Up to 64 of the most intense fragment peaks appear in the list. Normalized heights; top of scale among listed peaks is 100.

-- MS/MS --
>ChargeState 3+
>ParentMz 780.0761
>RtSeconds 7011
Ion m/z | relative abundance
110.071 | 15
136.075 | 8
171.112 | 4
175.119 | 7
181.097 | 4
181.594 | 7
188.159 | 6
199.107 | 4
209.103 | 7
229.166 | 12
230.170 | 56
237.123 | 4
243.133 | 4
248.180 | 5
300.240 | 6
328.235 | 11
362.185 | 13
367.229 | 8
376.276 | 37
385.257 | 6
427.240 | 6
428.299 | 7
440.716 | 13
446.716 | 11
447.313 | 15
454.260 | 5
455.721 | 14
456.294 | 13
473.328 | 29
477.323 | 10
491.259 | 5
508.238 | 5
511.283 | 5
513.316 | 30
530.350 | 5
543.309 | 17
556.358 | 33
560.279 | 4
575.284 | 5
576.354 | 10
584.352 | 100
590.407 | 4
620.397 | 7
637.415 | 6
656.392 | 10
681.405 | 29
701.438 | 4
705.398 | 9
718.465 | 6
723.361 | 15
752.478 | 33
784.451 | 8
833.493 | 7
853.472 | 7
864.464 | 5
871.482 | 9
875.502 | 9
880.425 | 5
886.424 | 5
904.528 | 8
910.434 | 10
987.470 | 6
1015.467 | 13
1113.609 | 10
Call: (+229.16)-HSGPDYEPTITYQFPK(+229.16) 0.99
Modifications: a TMT 6/10/11-plex tag on the N-terminus and a TMT 6/10/11-plex tag on K16; Formula: C103[13C]8H162N22[15N]2O31; Calculated monoisotopic mass: 2337.2047 Da; Precursor error: +0.8 ppm; Protein: DENN/MADD domain containing 2D (DENND2D, A0A0B8S094); Location: 73-88; Neutral mass: 2337.206 Da; Order not fixed by the main ion series: P4-D5, P8-Q13
Peak identities:
110.071  immonium H
136.075  immonium Y
230.170  intact tag
362.185  b5++
367.229  b1
376.276  y1
454.260  b2
473.328  y2
508.238  b7++
511.283  b3
620.397  y3
723.361  b5
886.424  b6
987.470  a7
1015.467  b7
Further peaks fit a co-eluting peptide: (+229.16)-NAQLQSLELAHADQLTK(+229.16), 3+, precursor 780.11. Ions: y2 477.323, b3 543.309, y3 590.407, b4 656.392, y4 718.465, b5 784.451, y5 833.493, b6 871.482, y6 904.528, b8 1113.609

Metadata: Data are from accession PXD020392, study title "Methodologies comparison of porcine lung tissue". Species: Sus scrofa domesticus. Experimental condition: material: lung tissue; tmt mix: control and hydrogen sulfide inhalation lung samples; fraction: fraction 4. The enzyme used for digestion was trypsin. Data were collected with HCD fragmentation on Orbitrap Fusion Lumos.